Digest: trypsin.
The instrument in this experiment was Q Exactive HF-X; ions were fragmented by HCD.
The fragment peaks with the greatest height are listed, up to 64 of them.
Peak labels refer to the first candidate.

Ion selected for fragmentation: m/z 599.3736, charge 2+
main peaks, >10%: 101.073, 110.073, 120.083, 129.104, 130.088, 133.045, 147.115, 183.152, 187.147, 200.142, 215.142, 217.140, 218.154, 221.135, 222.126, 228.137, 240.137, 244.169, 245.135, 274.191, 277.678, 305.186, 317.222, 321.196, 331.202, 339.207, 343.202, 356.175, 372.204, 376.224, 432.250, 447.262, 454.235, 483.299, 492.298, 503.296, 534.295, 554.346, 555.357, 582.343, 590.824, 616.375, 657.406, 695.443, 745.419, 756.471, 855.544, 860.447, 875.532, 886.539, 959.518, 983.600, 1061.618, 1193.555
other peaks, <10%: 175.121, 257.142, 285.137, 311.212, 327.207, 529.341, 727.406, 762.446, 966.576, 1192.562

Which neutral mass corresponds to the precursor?
From (m/z − 1.00728) × 2 we get 1196.733 Da.

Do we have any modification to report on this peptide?
No, none to report.

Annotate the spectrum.
y1+ 147.115
y2+ 244.169
y3+ 331.202
y5+ 529.341
y6+ 657.406
y7+ 756.471
y8+ 855.544
y9+ 983.600
b2+ 215.142
b3+ 343.202
y1-H2O+ 129.104
y1-NH3+ 130.088
y9-NH3+ 966.576
y9-H2O++ 483.299
a2+ 187.147
internal QVV 327.207
immonium Q 101.073

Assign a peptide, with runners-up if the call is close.
TIQVVQVVSPK
Match probability: 99%

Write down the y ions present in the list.
y1, y2, y3, y5, y6, y7, y8 and y9.

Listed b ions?
b2 and b3.

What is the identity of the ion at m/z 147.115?
The ion at m/z 147.115 is y1+, corresponding to the last residue (K), charge 1+.

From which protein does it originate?
DNA-directed RNA polymerase subunit beta (rpoB, A0AAW9JRT0, Carnobacterium maltaromaticum), residues 352 to 362.